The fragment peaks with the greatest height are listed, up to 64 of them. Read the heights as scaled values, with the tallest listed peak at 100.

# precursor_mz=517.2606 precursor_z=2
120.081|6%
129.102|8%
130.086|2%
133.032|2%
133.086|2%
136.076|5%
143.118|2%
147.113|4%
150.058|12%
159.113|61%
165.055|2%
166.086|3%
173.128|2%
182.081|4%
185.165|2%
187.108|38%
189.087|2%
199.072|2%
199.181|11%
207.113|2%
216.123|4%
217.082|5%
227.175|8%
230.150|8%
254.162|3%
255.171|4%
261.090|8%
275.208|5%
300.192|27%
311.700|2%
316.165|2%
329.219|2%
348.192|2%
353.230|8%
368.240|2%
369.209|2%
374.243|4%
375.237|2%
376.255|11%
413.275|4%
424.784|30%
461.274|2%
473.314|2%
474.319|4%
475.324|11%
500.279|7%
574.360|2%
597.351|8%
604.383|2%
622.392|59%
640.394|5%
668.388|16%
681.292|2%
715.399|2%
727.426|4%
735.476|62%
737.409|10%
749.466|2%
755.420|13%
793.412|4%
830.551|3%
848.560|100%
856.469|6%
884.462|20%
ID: RPVPFASEM, probability 99%
Chemical formula: C46H72N12O13S | Precursor error: +0.4 ppm | Explained intensity: 19% | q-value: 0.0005 | Protein: Dual specificity protein phosphatase 6 (DUSP6, Q16828) | Protein's organism: Homo sapiens
Peaks accounted for:
b8: 884.462
b6: 668.388
b7: 755.420
y1: 150.058
b7-H2O: 737.409
b5: 597.351
y2-H2O: 261.090
b3: 353.230
a8: 856.469
imm(F): 120.081
a6: 640.394
a7: 727.426
b2: 254.162
b7-H2O 2+: 369.209
y6: 681.292
Likely co-fragmented peptide: SVLLFVTKK, 2+, precursor 517.83. Ions: y1 147.113, b2 187.108, y2 275.208, b3 300.192, y3 376.255, b4 413.275, y4 475.324, y5 622.392, y6 735.476, y7 848.560

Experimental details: The sample is from Homo sapiens. Sample details: extract: HLA-I bound peptides (immunoprecipitation). Undigested sample; no protease applied. Instrument used: Orbitrap Fusion Lumos. Fragmentation used: HCD.